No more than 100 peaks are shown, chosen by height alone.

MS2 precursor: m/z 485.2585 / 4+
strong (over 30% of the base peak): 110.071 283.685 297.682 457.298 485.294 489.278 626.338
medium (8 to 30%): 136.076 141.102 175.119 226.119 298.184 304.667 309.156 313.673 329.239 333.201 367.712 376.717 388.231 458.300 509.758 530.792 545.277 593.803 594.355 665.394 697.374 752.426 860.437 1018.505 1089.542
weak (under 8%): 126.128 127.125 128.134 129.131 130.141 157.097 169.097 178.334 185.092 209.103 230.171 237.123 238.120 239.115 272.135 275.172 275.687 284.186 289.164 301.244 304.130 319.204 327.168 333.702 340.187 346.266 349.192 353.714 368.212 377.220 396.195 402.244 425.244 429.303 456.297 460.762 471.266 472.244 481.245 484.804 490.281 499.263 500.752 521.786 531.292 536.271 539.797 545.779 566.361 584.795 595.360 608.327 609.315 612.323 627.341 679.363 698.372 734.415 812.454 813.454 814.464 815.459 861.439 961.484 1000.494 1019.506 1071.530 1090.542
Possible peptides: {"(+229.16)-VQHASPAGTYAHTVNR": 0.99}
Elemental formula: C81[13C]4H133N26[15N]O25; Theoretical neutral mass: 1937.0070 Da; Precursor error: -1.1 ppm; Cleavages seen: 15 of 15; Neutral mass: 1937.005 Da
Peak labels: 110.071 (H immonium), 126.128 (reporter ion), 127.125 (reporter ion), 128.134 (reporter ion), 129.131 (reporter ion), 130.141 (reporter ion), 136.076 (Y immonium), 141.102 (internal PA-CO), 157.097 (internal SP-CO), 169.097 (internal PA), 175.119 (y(1)), 185.092 (internal SP), 209.103 (internal HA), 226.119 (internal PAG), 230.171 (tag ion), 239.115 (internal HT), 272.135 (y(2)-NH3), 289.164 (y(2)), 297.682 (b(3)^2), 298.184 (b(3)^2 13C), 301.244 (a(1)), 304.667 (y(5)-H2O^2), 313.673 (y(5)^2), 327.168 (internal ASPA), 329.239 (b(1)), 333.201 (b(4)^2), 333.702 (b(4)^2 13C), 340.187 (y(6)-H2O^2), 349.192 (y(6)^2), 367.712 (b(5)-H2O^2), 368.212 (b(5)-H2O^2 13C), 376.717 (b(5)^2), 377.220 (b(5)^2 13C), 388.231 (y(3)), 425.244 (b(6)^2), 429.303 (a(2)), 457.298 (b(2)), 458.300 (b(2) 13C), 460.762 (b(7)^2), 471.266 (y(4)-H2O), 481.245 (y(8)^2), 489.278 (y(4)), 490.281 (y(4) 13C), 500.752 (y(9)-H2O^2), 509.758 (y(9)^2), 530.792 (b(9)-H2O^2), 531.292 (b(9)-H2O^2 13C), 536.271 (y(10)-H2O^2), 539.797 (b(9)^2), 545.277 (y(10)^2), 545.779 (y(10)^2 13C), 566.361 (a(3)), 584.795 (y(11)-H2O^2), 593.803 (y(11)^2), 594.355 (b(3)), 595.360 (b(3) 13C), 608.327 (y(5)-H2O), 609.315 (y(5)-NH3), 612.323 (b(10)-H2O^2), 626.338 (y(5)), 627.341 (y(5) 13C), 665.394 (b(4)), 679.363 (y(6)-H2O), 697.374 (y(6)), 698.372 (y(6) 13C), 734.415 (b(5)-H2O), 752.426 (b(5)), 860.437 (y(7)), 861.439 (y(7) 13C), 961.484 (y(8)), 1000.494 (y(9)-H2O), 1018.505 (y(9)), 1019.506 (y(9) 13C), 1071.530 (y(10)-H2O), 1089.542 (y(10)), 1090.542 (y(10) 13C)

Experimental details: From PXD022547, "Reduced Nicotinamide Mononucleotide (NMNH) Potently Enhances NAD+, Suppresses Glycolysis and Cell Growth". The analysed material came from Homo sapiens. Experimental condition: material: cultured cells. enzyme=trypsin. Fragmentation was carried out by HCD, with Orbitrap Fusion Lumos as the instrument.